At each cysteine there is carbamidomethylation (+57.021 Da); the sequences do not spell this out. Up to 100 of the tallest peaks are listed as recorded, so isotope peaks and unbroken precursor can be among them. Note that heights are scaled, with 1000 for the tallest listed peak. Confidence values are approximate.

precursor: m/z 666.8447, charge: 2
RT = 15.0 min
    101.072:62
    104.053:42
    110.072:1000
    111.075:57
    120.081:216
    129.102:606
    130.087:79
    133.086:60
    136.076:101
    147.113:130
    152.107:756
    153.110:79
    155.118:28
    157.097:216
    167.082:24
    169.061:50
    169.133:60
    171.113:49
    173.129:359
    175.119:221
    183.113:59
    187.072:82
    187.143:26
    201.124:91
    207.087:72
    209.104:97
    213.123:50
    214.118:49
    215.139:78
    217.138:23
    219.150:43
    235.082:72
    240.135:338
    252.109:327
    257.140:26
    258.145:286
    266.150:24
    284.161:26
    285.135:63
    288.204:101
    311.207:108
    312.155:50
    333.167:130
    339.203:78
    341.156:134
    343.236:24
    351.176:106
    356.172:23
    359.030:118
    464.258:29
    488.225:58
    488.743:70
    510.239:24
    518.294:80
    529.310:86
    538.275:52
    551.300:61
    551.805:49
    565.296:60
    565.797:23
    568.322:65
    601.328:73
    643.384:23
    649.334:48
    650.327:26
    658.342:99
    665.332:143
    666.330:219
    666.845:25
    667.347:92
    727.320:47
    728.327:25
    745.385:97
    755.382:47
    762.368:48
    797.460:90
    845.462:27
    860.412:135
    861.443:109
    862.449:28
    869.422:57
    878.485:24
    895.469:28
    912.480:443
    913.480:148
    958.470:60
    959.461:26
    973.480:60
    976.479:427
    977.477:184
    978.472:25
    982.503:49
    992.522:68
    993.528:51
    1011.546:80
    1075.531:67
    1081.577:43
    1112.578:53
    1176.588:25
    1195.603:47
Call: GVTVDK(cr)M(ox)TELR [confident]
Modified residues: crotonylation on K6 and oxidation on M7
Elemental formula: C56H97N15O20S
Theoretical neutral mass: 1331.6755 Da
Error: -0.5 ppm
Explained intensity: 35%
Order not shown by the fragments: G1-V2, T8-E9
Peaks accounted for: 175.119 = y1, 288.204 = y2, 518.294 = y4, 333.167 = y5++, 861.443 = y6, 976.479 = y7, 488.743 = y7++, 538.275 = y8++, 1176.588 = y9, 157.097 = b2, 258.145 = b3, 601.328 = y5-CH4SO, 912.480 = y7-CH4SO, 958.470 = y7-H2O, 959.461 = y7-NH3, 1011.546 = y8-CH4SO, 240.135 = b3-H2O, 339.203 = b4-H2O, 129.102 = a2, 666.845 = precursor++, 104.053 = imm. M, 862.449 = y6 iso1, 913.480 = y7-CH4SO iso1, 977.477 = y7 iso1, 978.472 = y7 iso2

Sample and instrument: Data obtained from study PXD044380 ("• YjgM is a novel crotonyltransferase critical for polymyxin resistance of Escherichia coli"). The material is from Escherichia coli. Whole-cell protein digested with trypsin; crotonyl-lysine peptides enriched with anti-crotonyl resin; nanoLC on a 15 cm C18 column with a 40 min gradient; NSI Q Exactive Plus MS/MS. Sample conditions: material: whole-cell protein; genotype: wild type; extract: crotonyl-lysine peptide enrichment. The peptides result from digestion with trypsin. The experiment used HCD for fragmentation.